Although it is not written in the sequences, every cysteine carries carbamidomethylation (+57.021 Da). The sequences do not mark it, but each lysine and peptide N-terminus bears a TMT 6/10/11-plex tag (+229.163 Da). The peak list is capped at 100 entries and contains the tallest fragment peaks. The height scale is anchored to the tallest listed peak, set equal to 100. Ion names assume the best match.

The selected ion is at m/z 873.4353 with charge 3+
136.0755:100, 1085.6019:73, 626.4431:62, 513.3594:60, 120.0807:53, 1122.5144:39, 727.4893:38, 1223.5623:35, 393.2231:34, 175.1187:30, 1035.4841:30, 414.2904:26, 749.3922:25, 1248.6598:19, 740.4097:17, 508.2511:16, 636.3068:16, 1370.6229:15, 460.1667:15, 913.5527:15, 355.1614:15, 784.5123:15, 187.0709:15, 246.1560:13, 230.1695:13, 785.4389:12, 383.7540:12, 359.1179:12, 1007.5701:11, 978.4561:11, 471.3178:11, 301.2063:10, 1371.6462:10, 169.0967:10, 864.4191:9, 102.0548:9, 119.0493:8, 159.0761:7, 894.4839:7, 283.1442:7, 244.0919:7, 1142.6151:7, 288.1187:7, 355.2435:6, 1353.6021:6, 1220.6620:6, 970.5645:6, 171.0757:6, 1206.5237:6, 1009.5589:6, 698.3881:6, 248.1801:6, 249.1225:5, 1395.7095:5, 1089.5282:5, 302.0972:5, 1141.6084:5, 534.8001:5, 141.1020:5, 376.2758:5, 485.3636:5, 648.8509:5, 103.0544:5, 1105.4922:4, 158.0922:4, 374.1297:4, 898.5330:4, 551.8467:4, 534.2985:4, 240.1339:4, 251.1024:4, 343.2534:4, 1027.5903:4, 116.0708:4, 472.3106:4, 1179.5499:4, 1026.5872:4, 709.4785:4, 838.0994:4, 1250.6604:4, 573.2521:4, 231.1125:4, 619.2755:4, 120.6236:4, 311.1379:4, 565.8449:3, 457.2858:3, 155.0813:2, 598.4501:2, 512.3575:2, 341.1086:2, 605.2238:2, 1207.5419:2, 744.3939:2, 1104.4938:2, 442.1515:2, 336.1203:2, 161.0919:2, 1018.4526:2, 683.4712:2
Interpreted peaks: 175.12 = y(1) +R; 246.16 = y(2) +A; 393.22 = y(3) +F; 508.25 = y(4) +D; 636.31 = y(5) +Q; 749.39 = y(6) +L; 864.42 = y(7) +D; 978.46 = y(8) +N; 1035.48 = y(9) +G; 1122.51 = y(10) +S; 1223.56 = y(11) +T; 1370.62 = y(12) +F; 301.21 = b(1) +A; 414.29 = b(2) +L; 513.36 = b(3) +V; 626.44 = b(4) +I; 727.49 = b(5) +T; 784.51 = b(6) +G; 913.55 = b(7) +E; 1085.60 = b(9) +GD; 1248.66 = b(10) +Y; 158.09 = y(1)-17; 1018.45 = y(9)-17; 1105.49 = y(10)-17; 1353.60 = y(12)-17; 709.48 = b(5)-18; 485.36 = a(3); 598.45 = a(4); 1220.66 = a(10); 159.08 = int(TG); 187.07 = int(GE); 231.11 = int(FT-18); 244.09 = int(QD); 249.12 = int(FT); 283.14 = int(YF-28); 288.12 = int(TGE); 302.10 = int(EGD); 311.14 = int(YF); 336.12 = int(GDY); 359.12 = int(GEGD); 374.13 = int(SGND); 102.05 = imm E; 120.08 = imm F; 136.08 = imm Y; 230.17 = whole tag
Candidate peptides:
* ALVITGEGDYFTSGNDLQDFAR (99%)
Modifications: only the fixed ones
Formula: C113[13C]4H177N28[15N]O39
Monoisotopic mass: 2617.2863 Da
Backbone bonds with an ion: 20 of 21
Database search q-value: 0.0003
Measured neutral mass: 2617.284 Da
Order taken from the database: G8-D9

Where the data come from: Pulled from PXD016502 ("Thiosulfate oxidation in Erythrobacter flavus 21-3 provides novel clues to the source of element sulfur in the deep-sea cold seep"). The sample comes from Qipengyuania flava. Experimental condition: strain: 21-3; genome: CP032228; material: cells; genotype: wild type; medium: 2216E marine broth in artificial seawater. Proteolysis was carried out with trypsin. Run on Q Exactive Plus, fragmented with HCD.